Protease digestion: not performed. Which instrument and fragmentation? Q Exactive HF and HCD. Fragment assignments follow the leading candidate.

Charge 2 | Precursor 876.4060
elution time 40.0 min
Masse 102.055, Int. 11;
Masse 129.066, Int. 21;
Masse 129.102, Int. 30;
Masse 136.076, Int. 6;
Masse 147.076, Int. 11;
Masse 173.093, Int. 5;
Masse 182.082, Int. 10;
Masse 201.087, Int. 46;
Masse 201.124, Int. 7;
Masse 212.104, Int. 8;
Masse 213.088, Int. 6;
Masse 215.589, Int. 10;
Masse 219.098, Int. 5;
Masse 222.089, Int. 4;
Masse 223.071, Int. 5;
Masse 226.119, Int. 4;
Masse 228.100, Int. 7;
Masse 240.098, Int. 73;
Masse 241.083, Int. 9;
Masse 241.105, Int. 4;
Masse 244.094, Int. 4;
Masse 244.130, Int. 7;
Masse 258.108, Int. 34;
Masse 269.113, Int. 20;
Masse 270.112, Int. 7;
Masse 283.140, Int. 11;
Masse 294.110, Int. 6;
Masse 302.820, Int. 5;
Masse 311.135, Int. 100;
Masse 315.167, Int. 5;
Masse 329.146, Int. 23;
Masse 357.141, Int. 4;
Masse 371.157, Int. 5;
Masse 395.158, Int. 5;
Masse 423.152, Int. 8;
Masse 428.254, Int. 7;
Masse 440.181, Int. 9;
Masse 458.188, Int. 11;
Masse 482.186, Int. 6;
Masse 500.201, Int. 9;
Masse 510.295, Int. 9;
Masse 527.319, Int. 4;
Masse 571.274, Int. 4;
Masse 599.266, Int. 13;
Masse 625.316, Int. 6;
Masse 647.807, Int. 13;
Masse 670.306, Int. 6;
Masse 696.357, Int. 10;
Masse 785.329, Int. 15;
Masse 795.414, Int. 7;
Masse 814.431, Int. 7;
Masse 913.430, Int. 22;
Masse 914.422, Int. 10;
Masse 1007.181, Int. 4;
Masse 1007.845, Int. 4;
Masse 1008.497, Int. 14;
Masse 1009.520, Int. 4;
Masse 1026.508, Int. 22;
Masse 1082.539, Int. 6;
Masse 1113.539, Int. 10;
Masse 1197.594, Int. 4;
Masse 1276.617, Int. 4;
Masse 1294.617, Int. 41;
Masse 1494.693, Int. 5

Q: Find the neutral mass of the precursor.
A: Evaluating 2 × (m/z − 1.00728) gives 1750.797 Da.

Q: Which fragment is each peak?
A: 102.055 a1, 136.076 Y immonium, 173.093 internal-AE-CO, 182.082 y1, 201.087 internal-AE, 201.124 internal-IS, 213.088 internal-PD, 240.098 b2-H2O, 241.083 b2-NH3, 244.130 internal-DK, 258.108 b2, 269.113 y2, 311.135 b3-H2O, 315.167 internal-ADK, 329.146 b3, 371.157 internal-PDGT, 440.181 b4-H2O, 458.188 b4, 500.201 internal-PDGTE, 510.295 y4, 599.266 internal-PDGTEV, 625.316 y5, 647.807 y12 2+, 696.357 y6, 795.414 y7, 1008.497 y9-NH3, 1082.539 y10, 1276.617 y12-H2O, 1294.617 y12, 1494.693 y14

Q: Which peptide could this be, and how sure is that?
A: {"EQAEPDGTEVADKISY": "99%"}

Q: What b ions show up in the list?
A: b2, b3 and b4.

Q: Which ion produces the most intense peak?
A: That peak, m/z 311.135, is b3-H2O: the first 3 residues (EQA), charge 1+ after loss of water.

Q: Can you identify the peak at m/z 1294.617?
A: At m/z 1294.617 the ion is y12, which denotes the last 12 residues (PDGTEVADKISY), charge 1+.